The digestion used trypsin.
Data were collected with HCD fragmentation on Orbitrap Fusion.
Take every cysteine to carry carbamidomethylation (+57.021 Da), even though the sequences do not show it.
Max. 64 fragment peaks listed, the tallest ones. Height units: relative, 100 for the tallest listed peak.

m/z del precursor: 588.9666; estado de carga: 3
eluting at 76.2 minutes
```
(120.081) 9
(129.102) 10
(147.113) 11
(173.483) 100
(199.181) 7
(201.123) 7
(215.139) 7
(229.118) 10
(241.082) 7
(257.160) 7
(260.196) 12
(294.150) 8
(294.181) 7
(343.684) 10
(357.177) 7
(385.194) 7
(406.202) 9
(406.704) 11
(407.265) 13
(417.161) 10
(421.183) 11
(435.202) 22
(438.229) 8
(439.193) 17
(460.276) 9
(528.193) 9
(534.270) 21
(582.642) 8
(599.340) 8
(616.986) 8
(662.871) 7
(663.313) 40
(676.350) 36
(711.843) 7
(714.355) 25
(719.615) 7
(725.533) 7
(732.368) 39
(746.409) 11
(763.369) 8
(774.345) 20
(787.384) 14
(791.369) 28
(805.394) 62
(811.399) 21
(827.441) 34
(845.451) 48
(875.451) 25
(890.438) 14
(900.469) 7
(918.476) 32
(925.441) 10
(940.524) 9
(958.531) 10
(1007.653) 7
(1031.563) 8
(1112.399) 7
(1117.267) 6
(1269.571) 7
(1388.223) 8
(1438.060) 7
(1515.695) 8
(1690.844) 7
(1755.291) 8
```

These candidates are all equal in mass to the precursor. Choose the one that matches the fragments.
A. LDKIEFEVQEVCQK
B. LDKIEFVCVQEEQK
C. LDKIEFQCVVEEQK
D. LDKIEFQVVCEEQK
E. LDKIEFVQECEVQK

Option A: LDKIEFEVQEVCQK. Matching the b and y ions to the spectrum gives 11 for A, 4 for B, 4 for C, 4 for D and 5 for E.

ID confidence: 0.99
Fragment annotation: 147.113 y1 | 435.202 y3 | 534.270 y4 | 663.313 y5 | 791.369 y6 | 890.438 y7 | 229.118 b2 | 599.340 b5 | 746.409 b6 | 875.451 b7 | 438.229 b7(2+) | 129.102 y1-H2O | 257.160 y2-H2O | 774.345 y6-NH3 | 201.123 a2 | 357.177 EVQ internal | 120.081 F immonium